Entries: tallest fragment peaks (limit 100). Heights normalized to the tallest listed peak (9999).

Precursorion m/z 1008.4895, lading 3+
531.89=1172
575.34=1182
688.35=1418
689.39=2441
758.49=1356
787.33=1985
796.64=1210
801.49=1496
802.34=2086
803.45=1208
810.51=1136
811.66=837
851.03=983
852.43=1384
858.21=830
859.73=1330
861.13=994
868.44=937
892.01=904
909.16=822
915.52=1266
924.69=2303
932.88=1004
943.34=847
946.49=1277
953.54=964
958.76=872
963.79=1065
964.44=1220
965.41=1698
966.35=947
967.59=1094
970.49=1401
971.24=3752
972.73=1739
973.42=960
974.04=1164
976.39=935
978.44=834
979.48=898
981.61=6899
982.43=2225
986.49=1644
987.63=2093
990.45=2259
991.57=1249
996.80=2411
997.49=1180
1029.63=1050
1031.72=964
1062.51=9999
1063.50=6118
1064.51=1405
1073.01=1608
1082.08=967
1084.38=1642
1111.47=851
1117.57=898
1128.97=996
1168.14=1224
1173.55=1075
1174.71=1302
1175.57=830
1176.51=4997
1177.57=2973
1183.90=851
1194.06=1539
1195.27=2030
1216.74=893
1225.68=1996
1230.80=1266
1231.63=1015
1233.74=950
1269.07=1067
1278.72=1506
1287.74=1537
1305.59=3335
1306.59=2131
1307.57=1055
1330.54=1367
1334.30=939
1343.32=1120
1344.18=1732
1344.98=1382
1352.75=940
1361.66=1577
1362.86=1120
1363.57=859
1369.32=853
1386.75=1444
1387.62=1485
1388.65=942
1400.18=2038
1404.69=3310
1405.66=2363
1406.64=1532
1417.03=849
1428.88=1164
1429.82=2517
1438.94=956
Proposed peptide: LGKPDEFAQMC[Carbamidomethyl]QTIVENPYLNGETIR 99%
Modifications: carbamidomethylation on C11
Chemical formula: C131H207N35O43S2
Cleavages seen: 12 of 25
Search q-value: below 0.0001
Precursor neutral mass: 3022.447 Da
Peak annotations:
y5 575.34
y6 689.39
b7 787.33
y7 802.34
y7+i 803.45
b16(2+) 924.69
y8 965.41
y8+i 966.35
y25(3+) 971.24
b17(2+) 981.61
b9 986.49
y9 1062.51
y9+i 1063.50
b19(2+) 1111.47
b10 1117.57
b20(2+) 1168.14
y10 1176.51
y10+i 1177.57
y11 1305.59
y11+i 1306.59
b12-18 or y12-17 1387.62
y12 1404.69

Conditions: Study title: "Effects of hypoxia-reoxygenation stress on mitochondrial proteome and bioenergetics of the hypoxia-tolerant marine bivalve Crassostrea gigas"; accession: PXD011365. Sample species: Magallana gigas. Sample conditions: material: gill mitochondria; extract: phosphoprotein-enriched mitochondrial proteins. Proteins were subjected to digestion with trypsin. Fragments were measured at unit resolution, so match them within 0.5 m/z.